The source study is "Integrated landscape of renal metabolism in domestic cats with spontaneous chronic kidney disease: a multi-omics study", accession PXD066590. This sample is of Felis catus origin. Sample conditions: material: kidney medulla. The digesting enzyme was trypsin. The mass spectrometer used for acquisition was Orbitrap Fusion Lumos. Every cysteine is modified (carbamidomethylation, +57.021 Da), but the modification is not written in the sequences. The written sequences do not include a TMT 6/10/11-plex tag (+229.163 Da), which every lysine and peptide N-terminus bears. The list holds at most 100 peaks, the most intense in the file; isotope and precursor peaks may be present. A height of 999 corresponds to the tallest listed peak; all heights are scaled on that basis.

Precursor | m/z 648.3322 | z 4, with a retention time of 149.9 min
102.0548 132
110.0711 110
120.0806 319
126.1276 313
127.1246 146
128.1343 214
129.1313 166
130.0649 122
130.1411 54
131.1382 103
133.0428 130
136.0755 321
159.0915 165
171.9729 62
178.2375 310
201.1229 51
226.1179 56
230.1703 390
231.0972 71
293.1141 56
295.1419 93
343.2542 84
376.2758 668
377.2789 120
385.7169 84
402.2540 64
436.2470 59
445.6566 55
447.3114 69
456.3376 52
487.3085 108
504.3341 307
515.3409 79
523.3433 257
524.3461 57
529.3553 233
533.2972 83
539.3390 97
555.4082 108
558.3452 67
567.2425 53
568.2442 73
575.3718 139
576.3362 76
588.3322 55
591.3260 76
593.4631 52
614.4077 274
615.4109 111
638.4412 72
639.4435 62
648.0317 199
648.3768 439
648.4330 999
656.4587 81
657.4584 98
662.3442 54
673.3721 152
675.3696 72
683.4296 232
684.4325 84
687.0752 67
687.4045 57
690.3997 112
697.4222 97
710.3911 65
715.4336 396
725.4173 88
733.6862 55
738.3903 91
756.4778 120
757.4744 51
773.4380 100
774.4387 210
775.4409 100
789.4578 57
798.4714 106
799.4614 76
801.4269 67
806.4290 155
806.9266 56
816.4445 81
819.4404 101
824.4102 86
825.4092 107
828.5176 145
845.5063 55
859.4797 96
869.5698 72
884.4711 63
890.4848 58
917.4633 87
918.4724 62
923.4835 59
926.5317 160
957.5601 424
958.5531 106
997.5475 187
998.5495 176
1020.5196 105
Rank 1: IVSWLEYESSFSNEDAQK (confidence 0.99)
Mods: only the fixed ones; Chemical formula: C111[13C]8H178N24[15N]2O38; Theoretical neutral mass: 2589.3004 Da; Precursor error: -0.3 ppm; Matched intensity: 41%; Bonds covered: 11 of 17; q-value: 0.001; Protein: peptidylprolyl isomerase (FKBP4, A0ABI7Z705); Protein positions: 296-313; Observed mass: 2589.300 Da
Peaks accounted for: 376.2758 is y1, 957.5601 is b6, 715.4336 is b4, 230.1703 is whole tag, 136.0755 is immonium Y, 120.0806 is immonium F, 126.1276 is reporter ion, 504.3341 is y2, 529.3553 is b3, 128.1343 is reporter ion, 129.1313 is reporter ion, 159.0915 is immonium W, 673.3721 is y4-NH3, 127.1246 is reporter ion, 828.5176 is b5, 575.3718 is y3, 102.0548 is immonium E, 377.2789 is y1 13C, 690.3997 is y4, 487.3085 is y2-NH3, 1020.5196 is y7, 131.1382 is reporter ion, 819.4404 is y5, 697.4222 is b4-H2O, 343.2542 is b1, 801.4269 is y5-H2O, 558.3452 is y3-NH3, 130.1411 is reporter ion